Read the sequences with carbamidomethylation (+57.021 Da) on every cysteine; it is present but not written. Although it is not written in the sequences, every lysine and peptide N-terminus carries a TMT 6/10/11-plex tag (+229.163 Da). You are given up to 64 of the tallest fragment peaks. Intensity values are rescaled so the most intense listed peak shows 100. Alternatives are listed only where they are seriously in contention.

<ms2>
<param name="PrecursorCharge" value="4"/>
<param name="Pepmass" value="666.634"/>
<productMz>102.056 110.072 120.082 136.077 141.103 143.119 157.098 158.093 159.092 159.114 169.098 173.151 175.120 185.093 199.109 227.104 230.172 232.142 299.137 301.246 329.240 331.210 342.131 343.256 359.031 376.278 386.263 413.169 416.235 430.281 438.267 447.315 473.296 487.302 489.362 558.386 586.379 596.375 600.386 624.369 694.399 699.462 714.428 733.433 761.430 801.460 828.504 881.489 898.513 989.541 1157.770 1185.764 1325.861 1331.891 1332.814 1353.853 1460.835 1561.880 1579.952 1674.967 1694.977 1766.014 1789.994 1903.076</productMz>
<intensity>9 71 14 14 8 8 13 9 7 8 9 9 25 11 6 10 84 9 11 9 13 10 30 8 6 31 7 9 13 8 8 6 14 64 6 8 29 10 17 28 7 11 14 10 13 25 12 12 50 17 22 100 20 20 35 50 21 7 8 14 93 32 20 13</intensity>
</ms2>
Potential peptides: {"VSGIIEKPAPEDAPSNLGVVGR": "very strong, 99%"}
Monoisotopic mass: 2662.5060 Da
Intensity explained: 67%
Cleavages seen: 18 of 21
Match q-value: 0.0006
From protein: UTP--glucose-1-phosphate uridylyltransferase (galU, Q0K840)
Position in protein: 187-208
Species: Cupriavidus necator
Measured neutral mass: 2662.507 Da
Residues whose order the peaks leave open: S2-G3, P8-A9, P10-E11
Annotated peaks: E immonium = 102.056, internal PA-28 = 141.103, internal GV = 157.098, y1-17 = 158.093, internal PA = 169.098, y1 = 175.120, internal PS = 185.093, internal PE-28 = 199.109, internal PE = 227.104, tag ion = 230.172, y2 = 232.142, internal PSN = 299.137, a1 = 301.246, b1 = 329.240, y3 = 331.210, internal PED = 342.131, internal APED = 413.169, y4 = 430.281, b3 = 473.296, y5 = 487.302, a4 = 558.386, b4 = 586.379, y6 = 600.386, b5 = 699.462, y7 = 714.428, y8 = 801.460, b6 = 828.504, y9-17 = 881.489, y9 = 898.513, a7 = 1157.770, b7 = 1185.764, a9 = 1325.861, b9 = 1353.853, b11 = 1579.952, b12 = 1694.977, b13 = 1766.014

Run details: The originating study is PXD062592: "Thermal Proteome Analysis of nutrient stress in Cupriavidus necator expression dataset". organism=Cupriavidus necator H16. Sample details: strain: H16; material: cells. The digestion used trypsin. Instrument | Q Exactive. Peaks come from MaxQuant's processed lists, in which most multiply charged fragments are given as 1+.